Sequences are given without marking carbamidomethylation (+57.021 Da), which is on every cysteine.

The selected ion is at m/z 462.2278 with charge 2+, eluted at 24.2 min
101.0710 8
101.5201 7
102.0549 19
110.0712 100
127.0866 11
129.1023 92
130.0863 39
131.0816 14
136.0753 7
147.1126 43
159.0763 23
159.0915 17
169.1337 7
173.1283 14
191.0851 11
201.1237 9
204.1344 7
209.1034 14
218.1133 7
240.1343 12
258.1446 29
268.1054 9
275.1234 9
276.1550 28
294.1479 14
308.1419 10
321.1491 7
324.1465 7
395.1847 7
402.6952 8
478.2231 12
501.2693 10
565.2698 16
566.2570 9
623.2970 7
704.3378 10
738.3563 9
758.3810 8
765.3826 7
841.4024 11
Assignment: TGSLGDVM[Oxidation]K
How sure: 0.98
Lower-ranked matches: none
Modifications: oxidation on M8
Share of listed intensity explained: 46%
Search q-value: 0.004
Protein: Lon protease (lon, Q1LM64)
Position in protein: 629-637
Precursor neutral mass: 922.441 Da
Order not fixed by the main ion series: T1-G2, S3-L4, G5-V7
Ions assigned: 129.10 y1-H2O | 147.11 y1 | 130.09 y1-NH3 | 258.14 internal-GSL | 159.08 b2 | 565.27 y5 | 131.08 a2 | 294.15 y2 | 240.13 internal-GSL-H2O | 501.27 y5-CH4SO | 402.70 y8-H2O++ | 765.38 y7 | 218.11 a3

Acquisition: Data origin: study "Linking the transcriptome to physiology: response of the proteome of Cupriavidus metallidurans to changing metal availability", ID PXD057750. The sample under study is from Cupriavidus metallidurans CH34. The sample was digested using trypsin. For these measurements the instrument was Orbitrap Exploris 480 and fragmentation was done by HCD.